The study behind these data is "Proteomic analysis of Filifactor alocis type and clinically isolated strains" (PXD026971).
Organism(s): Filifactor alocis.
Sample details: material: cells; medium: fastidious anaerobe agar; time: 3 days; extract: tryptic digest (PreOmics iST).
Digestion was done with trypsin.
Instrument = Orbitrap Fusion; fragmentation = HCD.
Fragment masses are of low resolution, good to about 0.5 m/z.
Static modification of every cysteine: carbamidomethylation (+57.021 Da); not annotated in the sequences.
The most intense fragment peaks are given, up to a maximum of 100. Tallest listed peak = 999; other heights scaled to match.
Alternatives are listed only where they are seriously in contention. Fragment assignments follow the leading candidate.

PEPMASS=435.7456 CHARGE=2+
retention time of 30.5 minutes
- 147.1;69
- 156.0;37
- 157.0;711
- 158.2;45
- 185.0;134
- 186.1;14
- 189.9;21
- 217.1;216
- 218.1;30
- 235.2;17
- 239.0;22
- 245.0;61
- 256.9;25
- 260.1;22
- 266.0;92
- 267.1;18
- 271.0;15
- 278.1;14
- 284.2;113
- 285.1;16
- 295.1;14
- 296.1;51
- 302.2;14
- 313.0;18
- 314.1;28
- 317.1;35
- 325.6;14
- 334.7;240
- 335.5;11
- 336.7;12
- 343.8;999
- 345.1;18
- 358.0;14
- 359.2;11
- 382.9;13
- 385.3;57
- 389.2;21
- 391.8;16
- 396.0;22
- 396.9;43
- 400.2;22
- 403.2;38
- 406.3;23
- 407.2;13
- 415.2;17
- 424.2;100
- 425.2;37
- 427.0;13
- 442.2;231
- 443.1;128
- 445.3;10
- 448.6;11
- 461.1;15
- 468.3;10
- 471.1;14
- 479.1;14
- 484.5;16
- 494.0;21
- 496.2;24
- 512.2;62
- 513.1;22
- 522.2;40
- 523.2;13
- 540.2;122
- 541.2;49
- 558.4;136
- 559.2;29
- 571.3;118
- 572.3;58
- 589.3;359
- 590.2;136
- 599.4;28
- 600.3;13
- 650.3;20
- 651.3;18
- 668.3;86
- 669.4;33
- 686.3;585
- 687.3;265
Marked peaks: y1 147.1; a2 157.0; b2 185.0; y2-H2O 266.0; y2 284.2; y6-H2O^2 334.7; y6^2 343.8; y3 385.3; y7^2 400.2; y4-H2O 424.2; y4 442.2; y5-H2O 571.3; y5 589.3; y5+i 590.2; y6-H2O 668.3; y6 686.3; y6+i 687.3
Putative peptide: ALPFGTHK
Estimated probability: 0.99
Modified residues: none
Intensity explained: 69%
Bond coverage: 7 of 7
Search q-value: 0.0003
Observed mass: 869.477 Da